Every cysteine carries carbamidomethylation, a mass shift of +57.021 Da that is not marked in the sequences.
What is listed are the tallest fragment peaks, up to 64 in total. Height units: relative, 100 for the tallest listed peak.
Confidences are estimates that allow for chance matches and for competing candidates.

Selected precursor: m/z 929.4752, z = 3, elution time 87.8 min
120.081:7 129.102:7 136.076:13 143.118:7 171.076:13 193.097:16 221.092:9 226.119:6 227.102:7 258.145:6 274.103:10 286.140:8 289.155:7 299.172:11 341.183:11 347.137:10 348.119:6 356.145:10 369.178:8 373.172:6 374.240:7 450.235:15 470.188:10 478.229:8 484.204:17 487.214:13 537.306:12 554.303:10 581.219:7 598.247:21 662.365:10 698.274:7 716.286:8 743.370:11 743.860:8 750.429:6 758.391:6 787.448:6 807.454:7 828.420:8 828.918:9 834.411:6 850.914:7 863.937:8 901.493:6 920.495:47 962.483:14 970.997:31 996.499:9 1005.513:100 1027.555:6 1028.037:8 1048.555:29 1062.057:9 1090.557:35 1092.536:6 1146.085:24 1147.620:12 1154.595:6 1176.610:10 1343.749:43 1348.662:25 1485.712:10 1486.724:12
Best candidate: ESGLNMTLPEENQPVVFNHIYNIK [0.90]
Monoisotopic mass: 2785.3745 Da; Intensity explained: 34%; Protein: Tenascin (Tnc, Q80YX1); Position in protein: 34-57; Organism: Mus musculus; Observed mass: 2785.404 Da; Residues the ladder does not order: E1-G3, L4-T7, P9-Q13, P14-V15, H19-I20, N22-K24
Peaks accounted for:
y11: 1343.749
y16^2+: 970.997
y8: 1048.555
PEENQ internal: 598.247
b5-17: 484.204
y16-17^2+: 962.483
Imm-Y: 136.076
y4: 537.306
y9: 1147.620
b3: 274.103
NMT internal: 347.137
PEE internal: 356.145
PEEN internal: 470.188
b4-18: 369.178
b7-17: 716.286
Imm-F: 120.081
y1-18: 129.102
y3: 374.240
y17^2+: 1027.555
y6: 787.448
y7: 901.493
SGL internal: 258.145

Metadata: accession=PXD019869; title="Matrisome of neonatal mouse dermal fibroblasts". Sample species: Mus musculus. Conditions of this sample: material: extracellular matrix deposited by neonatal dermal fibroblasts; genotype: Spag17 heterozygous; extract: decellularized matrix, urea solubilized, deglycosylated, Lys-C/trypsin digest. The protease used was trypsin. Data acquired on LTQ Orbitrap Velos.